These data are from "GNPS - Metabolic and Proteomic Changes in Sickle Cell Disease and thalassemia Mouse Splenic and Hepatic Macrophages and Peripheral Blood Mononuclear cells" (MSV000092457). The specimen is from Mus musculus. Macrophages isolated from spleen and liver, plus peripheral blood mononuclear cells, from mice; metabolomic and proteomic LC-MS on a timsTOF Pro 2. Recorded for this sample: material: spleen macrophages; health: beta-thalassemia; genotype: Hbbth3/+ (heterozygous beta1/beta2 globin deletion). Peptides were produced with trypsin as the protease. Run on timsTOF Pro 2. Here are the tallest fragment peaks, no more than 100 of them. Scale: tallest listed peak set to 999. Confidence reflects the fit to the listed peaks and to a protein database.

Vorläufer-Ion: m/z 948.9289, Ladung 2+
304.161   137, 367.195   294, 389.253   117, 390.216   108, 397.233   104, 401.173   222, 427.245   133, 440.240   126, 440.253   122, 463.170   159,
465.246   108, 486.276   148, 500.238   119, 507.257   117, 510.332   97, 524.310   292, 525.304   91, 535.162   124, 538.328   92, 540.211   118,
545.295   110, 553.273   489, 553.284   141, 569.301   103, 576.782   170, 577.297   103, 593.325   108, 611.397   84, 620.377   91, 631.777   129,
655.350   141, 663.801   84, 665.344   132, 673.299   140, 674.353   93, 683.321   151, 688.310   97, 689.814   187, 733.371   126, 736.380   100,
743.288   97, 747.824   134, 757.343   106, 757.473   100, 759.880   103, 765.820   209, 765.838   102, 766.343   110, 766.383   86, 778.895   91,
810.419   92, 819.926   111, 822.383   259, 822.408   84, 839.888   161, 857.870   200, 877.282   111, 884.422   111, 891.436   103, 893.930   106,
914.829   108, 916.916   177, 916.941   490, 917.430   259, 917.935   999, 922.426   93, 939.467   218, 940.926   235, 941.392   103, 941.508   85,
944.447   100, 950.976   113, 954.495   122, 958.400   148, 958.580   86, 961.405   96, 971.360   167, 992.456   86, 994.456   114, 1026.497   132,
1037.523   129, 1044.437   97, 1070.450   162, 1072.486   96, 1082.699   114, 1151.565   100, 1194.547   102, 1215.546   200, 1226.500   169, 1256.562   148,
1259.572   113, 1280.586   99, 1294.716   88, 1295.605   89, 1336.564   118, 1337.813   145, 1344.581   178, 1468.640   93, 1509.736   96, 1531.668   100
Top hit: (pyro)-EAALWEM(ox)EEHQLQER
P(correct): 0.70
Neutral mass: 1895.843 Da
Annotation: y2 = 304.161; y4 = 545.295; y6 = 810.419; y7 = 939.467; y9 = 1215.546; y10 = 1344.581; y11^2 = 765.838; y12^2 = 822.383; b4 = 367.195; b5 = 553.273; b8 = 958.400; y5-H2O = 655.350; y7-NH3 = 922.426; y10-CH4SO = 1280.586; y10-H2O^2 = 663.801; y14-H2O^2 = 884.422; y11^2 iso1 = 766.343